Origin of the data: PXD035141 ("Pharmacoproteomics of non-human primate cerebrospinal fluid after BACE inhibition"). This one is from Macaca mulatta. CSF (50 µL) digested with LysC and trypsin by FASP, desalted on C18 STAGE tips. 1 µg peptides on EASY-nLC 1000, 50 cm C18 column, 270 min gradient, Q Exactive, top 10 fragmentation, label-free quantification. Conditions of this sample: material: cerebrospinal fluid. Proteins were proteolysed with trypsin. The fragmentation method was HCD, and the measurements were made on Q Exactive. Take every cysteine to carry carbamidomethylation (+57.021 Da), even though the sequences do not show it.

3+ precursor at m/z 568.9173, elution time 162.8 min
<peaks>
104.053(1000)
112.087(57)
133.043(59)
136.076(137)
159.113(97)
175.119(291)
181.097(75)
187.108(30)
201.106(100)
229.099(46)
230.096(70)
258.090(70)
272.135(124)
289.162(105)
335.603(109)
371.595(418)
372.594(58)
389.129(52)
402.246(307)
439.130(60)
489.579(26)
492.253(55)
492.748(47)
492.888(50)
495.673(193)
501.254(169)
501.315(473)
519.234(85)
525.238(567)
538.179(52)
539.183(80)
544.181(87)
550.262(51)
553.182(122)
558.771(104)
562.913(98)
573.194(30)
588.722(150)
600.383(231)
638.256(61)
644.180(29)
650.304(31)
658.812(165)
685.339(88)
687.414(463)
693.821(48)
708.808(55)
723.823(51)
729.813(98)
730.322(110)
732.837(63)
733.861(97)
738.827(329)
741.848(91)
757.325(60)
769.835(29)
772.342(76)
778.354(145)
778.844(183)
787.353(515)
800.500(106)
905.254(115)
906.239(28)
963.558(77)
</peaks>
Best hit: MPCAEDYLSVVLNR + a calcium ion in place of two protons (+37.947 Da) (site open) (prob. 90%)
Fragment matches:
<peaks>
104.053(1000) (imm. M)
112.087(57) (imm. R-NH3)
133.043(59) (imm. C(cam))
136.076(137) (imm. Y)
159.113(97) (int(SV-CO))
175.119(291) (y1)
181.097(75) (none)
187.108(30) (int(SV))
201.106(100) (a2)
229.099(46) (b2)
230.096(70) (int(PC-CO))
258.090(70) (int(PC))
272.135(124) (y2-NH3)
289.162(105) (y2)
335.603(109) (none)
371.595(418) (none)
372.594(58) (none)
389.129(52) (b3)
402.246(307) (y3)
439.130(60) (none)
489.579(26) (none)
492.253(55) (none)
492.748(47) (none)
492.888(50) (y12+++)
495.673(193) (none)
501.254(169) (none)
501.315(473) (y4)
519.234(85) (none)
525.238(567) (y13+++)
538.179(52) (none)
539.183(80) (none)
544.181(87) (none)
550.262(51) (y9-NH3++)
553.182(122) (none)
558.771(104) (y9++)
562.913(98) (prec-H2O+++)
573.194(30) (none)
588.722(150) (none)
600.383(231) (y5)
638.256(61) (none)
644.180(29) (none)
650.304(31) (y11-NH3++)
658.812(165) (y11++)
685.339(88) (none)
687.414(463) (y6)
693.821(48) (none)
708.808(55) (none)
723.823(51) (none)
729.813(98) (none)
730.322(110) (none)
732.837(63) (none)
733.861(97) (none)
738.827(329) (y12++)
741.848(91) (none)
757.325(60) (none)
769.835(29) (none)
772.342(76) (none)
778.354(145) (y13-H2O++)
778.844(183) (y13-NH3++)
787.353(515) (y13++)
800.500(106) (y7)
905.254(115) (b7)
906.239(28) (none)
963.558(77) (y8)
</peaks>